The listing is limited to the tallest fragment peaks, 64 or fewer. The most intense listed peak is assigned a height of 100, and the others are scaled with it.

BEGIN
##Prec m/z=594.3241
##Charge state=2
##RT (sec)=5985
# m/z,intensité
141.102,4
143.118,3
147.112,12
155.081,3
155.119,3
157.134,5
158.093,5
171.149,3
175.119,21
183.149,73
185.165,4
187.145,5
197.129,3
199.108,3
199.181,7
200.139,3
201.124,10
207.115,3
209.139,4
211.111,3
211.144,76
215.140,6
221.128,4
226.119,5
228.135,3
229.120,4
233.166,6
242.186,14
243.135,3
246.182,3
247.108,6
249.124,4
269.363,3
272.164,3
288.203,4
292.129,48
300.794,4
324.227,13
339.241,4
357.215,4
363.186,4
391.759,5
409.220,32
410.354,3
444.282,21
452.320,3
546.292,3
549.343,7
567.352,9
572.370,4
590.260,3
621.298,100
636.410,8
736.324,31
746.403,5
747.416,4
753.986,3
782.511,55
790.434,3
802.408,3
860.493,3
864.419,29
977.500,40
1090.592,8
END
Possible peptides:
- PLLKDPDSFR	near certain
Theoretical neutral mass: 1186.6346 Da | Error: -0.8 ppm | Intensity explained: 60% | Cleavages seen: 7 of 9 | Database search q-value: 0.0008 | Specificity: one end was not made by the enzyme | Stretches of unproven order: P6-D7, S8-F9
Peaks accounted for: {"158.09": "y1-NH3", "175.12": "y1", "183.15": "a2", "211.14": "b2", "242.19": "int(LK)", "324.23": "b3", "357.22": "int(LKD)", "409.22": "y3", "452.32": "b4", "549.34": "b5-H2O", "567.35": "b5", "621.30": "y5", "736.32": "y6", "864.42": "y7", "977.50": "y8", "1090.59": "y9"}

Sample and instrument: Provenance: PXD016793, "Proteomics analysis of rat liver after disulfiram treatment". The sample was obtained from Rattus norvegicus. The digestion used trypsin. Instrument = Q Exactive; fragmentation = HCD.